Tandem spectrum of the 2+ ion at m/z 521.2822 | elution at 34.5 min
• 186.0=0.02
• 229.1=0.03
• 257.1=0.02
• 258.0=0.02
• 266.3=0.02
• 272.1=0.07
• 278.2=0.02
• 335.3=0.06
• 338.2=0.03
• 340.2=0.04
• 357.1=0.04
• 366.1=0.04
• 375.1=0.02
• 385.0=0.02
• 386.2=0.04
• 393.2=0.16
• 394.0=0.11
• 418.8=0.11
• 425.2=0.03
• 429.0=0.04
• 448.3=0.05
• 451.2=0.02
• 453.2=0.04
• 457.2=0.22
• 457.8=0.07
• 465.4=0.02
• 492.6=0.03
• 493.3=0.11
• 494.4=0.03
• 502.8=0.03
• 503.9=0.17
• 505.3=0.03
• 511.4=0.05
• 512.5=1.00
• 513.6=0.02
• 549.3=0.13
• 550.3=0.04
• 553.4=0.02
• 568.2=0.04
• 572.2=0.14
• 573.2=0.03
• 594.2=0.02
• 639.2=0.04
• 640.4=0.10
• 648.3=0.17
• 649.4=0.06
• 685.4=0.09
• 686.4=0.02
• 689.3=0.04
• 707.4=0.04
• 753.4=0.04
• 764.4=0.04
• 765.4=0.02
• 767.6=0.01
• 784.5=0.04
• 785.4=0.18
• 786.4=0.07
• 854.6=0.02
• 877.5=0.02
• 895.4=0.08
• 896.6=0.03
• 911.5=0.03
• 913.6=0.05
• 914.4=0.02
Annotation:
229.1  a4
257.1  b4
278.2  y2
335.3  y3
393.2  y7(2+)
448.3  y4
457.2  y9(2+)
493.3  b6
494.4  b6 13C
512.5  prec-H2O(2+)
549.3  y5
550.3  y5 13C
594.2  b7
648.3  y6
649.4  y6 13C
707.4  b8
764.4  b9
765.4  b9 13C
785.4  y7
786.4  y7 13C
877.5  b10-H2O
913.6  y9
Candidate sequences:
1. GAGAHVTIGMK, fairly high, 90%
Mods: none
Calculated monoisotopic mass: 1040.5437 Da
Mass error: +5.9 ppm
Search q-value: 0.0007
Protein match: Methionyl-tRNA formyltransferase (fmt, A0A7V9Z4T8)
Location: 301-311
Species: Thermaerobacillus caldiproteolyticus
Neutral mass: 1040.550 Da

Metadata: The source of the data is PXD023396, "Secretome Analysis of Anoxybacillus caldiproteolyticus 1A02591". Organism: Thermaerobacillus caldiproteolyticus. Sample conditions: strain: 1A02591; material: culture supernatant (secretome); medium: casein medium (0.3% casein, 0.2% yeast extract, artificial seawater, pH 7.5); time: 12 h growth at 55°C; extract: TCA/acetone precipitated proteins, trypsin digest; genome: JAEILW000000000. Proteins were proteolysed with trypsin. MS instrument: LTQ Orbitrap Elite | fragmentation: CID. Fragment m/z values are accurate only to about 0.5.